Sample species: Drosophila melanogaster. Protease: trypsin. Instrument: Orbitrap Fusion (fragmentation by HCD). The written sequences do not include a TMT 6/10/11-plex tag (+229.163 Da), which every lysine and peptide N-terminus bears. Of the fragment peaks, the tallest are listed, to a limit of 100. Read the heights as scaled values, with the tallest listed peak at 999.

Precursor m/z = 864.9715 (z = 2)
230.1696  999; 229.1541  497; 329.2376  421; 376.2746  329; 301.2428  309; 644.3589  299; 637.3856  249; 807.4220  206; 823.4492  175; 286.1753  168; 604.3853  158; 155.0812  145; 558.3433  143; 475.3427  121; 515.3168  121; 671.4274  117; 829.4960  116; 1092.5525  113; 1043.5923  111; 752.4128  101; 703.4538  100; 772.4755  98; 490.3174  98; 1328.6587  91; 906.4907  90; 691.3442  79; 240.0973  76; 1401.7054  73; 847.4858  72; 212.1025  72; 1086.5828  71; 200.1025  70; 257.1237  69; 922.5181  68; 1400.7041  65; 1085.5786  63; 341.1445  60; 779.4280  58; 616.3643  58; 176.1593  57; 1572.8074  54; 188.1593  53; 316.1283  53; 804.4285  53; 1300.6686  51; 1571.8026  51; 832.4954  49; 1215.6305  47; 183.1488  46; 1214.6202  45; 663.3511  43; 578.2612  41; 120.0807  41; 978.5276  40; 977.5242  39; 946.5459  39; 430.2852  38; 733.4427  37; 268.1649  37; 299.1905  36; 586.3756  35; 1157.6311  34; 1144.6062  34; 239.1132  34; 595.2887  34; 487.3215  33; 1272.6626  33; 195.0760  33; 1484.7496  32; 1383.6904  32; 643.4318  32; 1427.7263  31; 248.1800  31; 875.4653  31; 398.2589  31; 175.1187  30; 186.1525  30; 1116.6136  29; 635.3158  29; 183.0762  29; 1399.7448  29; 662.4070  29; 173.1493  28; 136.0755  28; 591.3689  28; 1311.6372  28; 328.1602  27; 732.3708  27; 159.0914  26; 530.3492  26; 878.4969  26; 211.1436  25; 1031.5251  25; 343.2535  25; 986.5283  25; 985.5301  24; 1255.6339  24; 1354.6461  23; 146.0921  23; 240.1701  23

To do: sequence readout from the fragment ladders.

For precursor m/z 864.9715 and charge 2+: neutral mass 1727.928 Da.

y ladder, starting at 19.018 for water plus a proton, read from the C-terminus:
y1 376.2746: +357.2568 = K(+229.16)
y2 490.3174: +114.0428 = N
y3 637.3856: +147.0682 = F
y4 752.4128: +115.0272 = D
y5 823.4492: +71.0364 = A
y6 922.5181: +99.0689 = V
y7 1085.5786: +163.0605 = Y
y8 1214.6202: +129.0416 = E
y9 1400.7041: +186.0839 = W
From the end of the y ladder to the whole peptide (MH+): 328.23 = V with the terminal +229.16

b series from the N-terminal end, starting value H+ (1.007):
b1 329.2376: +328.2303 = V with the terminal +229.16
b2 515.3168: +186.0792 = W
b3 644.3589: +129.0421 = E
b4 807.4220: +163.0631 = Y
b5 906.4907: +99.0687 = V
b6 977.5242: +71.0335 = A
b7 1092.5525: +115.0283 = D
The last b ion falls 618.37 short of MH+ minus water, which corresponds to residues not identified by this step

Peptide match VWEYVADFNK; calc. mass 1727.929 Da.

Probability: 0.99
Assignments: 230.1696 = intact tag, 329.2376 = b1, 376.2746 = y1, 301.2428 = a1, 644.3589 = b3, 637.3856 = y3, 807.4220 = b4, 823.4492 = y5, 515.3168 = b2, 1092.5525 = b7, 752.4128 = y4, 490.3174 = y2, 906.4907 = b5, 1401.7054 = y9 M+1, 1086.5828 = y7 M+1, 922.5181 = y6, 1400.7041 = y9, 1085.5786 = y7, 779.4280 = a4, 616.3643 = a3, 1215.6305 = y8 M+1, 1214.6202 = y8, 578.2612 = internal-WEYV, 120.0807 = immonium F, 978.5276 = b6 M+1, 977.5242 = b6, 487.3215 = a2, 136.0755 = immonium Y, 159.0914 = immonium W, 878.4969 = a5